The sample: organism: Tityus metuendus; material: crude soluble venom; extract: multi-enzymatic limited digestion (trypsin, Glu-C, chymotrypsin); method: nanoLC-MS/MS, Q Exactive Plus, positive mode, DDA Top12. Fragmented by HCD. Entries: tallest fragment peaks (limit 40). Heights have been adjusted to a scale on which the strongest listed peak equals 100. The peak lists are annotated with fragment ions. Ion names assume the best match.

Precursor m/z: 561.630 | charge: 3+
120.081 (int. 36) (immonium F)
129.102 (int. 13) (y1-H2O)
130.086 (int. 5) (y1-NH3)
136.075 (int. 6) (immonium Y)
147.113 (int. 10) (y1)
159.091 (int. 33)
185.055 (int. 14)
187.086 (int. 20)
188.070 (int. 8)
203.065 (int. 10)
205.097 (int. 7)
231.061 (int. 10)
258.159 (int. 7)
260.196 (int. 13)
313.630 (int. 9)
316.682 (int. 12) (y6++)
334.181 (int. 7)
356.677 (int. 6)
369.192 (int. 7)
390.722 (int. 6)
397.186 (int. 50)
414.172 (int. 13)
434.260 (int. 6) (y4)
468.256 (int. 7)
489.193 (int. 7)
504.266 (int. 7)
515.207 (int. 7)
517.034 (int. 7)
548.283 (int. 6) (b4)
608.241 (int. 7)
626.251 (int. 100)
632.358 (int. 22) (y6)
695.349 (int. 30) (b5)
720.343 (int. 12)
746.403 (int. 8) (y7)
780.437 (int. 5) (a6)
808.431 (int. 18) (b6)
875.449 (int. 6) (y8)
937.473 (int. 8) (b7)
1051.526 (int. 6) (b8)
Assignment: IRDYFLENPTSLSK (98%)
Modifications: none
Bond coverage: 7 of 13
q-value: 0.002
Neutral mass: 1681.868 Da
Order not shown by the fragments: I1-Y4, P9-T10, S11-S13